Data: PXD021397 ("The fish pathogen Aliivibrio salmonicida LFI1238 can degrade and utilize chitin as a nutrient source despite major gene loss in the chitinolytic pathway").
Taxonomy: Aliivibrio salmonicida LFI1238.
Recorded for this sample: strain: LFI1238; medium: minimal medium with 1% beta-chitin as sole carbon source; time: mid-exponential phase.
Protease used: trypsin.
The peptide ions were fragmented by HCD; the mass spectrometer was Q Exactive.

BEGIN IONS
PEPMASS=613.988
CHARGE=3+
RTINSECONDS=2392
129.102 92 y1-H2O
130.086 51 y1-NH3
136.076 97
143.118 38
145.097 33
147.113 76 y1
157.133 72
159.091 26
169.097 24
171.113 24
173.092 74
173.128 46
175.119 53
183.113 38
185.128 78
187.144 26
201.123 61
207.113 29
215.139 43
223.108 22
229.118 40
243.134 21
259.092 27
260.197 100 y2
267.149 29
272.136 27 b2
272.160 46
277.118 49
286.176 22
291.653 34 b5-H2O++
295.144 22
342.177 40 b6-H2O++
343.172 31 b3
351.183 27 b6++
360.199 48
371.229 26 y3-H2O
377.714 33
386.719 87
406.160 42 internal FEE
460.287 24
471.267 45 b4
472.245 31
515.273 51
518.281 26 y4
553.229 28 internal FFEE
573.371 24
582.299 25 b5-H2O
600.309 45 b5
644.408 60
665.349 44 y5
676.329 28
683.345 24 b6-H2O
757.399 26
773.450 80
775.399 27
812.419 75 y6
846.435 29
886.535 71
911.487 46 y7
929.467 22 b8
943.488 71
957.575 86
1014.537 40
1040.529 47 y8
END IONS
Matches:
  RDAKETVEVFFEEIK 99%
Chemical formula: C83H130N20O27 | Calculated monoisotopic mass: 1838.9414 Da | Explained intensity: 34% | Backbone bonds with an ion: 12 of 14 | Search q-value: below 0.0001 | Protein match: Integration host factor subunit alpha (ihfA, B6EN06) | Neutral mass: 1838.942 Da | Residues whose order the peaks leave open: R1-D2